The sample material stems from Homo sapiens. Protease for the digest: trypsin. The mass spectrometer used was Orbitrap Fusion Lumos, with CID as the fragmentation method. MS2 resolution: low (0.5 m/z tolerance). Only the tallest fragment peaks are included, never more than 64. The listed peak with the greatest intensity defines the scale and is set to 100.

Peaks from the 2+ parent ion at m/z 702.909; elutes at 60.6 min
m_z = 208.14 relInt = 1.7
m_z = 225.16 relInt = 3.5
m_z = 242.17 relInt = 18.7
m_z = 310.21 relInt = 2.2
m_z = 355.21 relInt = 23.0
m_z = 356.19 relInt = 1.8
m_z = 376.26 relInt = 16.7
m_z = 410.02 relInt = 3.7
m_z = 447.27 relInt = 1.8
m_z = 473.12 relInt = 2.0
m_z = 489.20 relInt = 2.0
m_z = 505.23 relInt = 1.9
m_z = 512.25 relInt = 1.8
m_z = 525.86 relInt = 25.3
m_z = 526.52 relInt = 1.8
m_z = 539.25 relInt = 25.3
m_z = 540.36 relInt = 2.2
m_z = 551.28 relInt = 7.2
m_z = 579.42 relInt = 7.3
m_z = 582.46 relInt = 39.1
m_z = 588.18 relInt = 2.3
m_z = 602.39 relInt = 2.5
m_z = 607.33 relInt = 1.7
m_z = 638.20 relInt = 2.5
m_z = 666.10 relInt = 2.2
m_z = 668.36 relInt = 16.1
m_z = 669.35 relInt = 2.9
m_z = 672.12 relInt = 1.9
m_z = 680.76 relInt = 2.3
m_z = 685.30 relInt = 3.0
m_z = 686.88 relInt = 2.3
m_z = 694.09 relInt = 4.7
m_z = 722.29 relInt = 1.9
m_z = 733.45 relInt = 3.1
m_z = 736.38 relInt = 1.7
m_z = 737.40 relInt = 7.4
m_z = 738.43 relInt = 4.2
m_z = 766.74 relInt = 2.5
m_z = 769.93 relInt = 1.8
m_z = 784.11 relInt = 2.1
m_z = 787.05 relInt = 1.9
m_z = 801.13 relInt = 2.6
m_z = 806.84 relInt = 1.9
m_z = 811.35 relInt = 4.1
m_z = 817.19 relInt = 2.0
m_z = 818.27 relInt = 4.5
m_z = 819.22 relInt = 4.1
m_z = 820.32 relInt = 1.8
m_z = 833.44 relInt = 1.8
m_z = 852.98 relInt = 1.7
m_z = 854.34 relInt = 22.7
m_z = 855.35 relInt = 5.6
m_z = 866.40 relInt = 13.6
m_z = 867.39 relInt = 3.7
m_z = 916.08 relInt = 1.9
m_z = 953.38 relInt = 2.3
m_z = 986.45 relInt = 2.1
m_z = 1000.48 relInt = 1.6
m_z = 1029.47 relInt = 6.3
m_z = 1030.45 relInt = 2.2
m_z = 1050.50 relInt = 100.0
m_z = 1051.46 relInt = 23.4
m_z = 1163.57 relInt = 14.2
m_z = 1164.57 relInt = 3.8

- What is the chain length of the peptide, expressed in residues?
  It has 9 residues.

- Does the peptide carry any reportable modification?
  Yes. What should be reported: a TMT 6/10/11-plex tag on K9.

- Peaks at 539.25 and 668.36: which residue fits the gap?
  The residue mass of glutamate (E) is 129.04, which matches the gap of 129.11.

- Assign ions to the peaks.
  y1 +K[TMT6plex]	376.26
y2 +Y	539.25
y3 +E	668.36
y4 +W	854.34
y5 +V	953.38
y6 +P	1050.50
y6^2	525.86
y7 +L	1163.57
y7^2	582.46
b2 +LQ	242.17
b3 +L	355.21
b5 +PV	551.28
b6 +W	737.40
b7 +E	866.40
b8 +Y	1029.47
b2-NH3	225.16
b3+i	356.19
y2+i	540.36
y3+i	669.35
b6+i	738.43
y4+i	855.35
b7+i	867.39
b8+i	1030.45
y6+i	1051.46
y7+i	1164.57

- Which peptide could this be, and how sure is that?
  LQLPVWEYK[TMT6plex], confident

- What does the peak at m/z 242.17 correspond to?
  The annotation at m/z 242.17 is b2, which stands for the first 2 residues (LQ), charge 1+.

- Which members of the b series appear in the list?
  b2, b3, b5, b6, b7 and b8.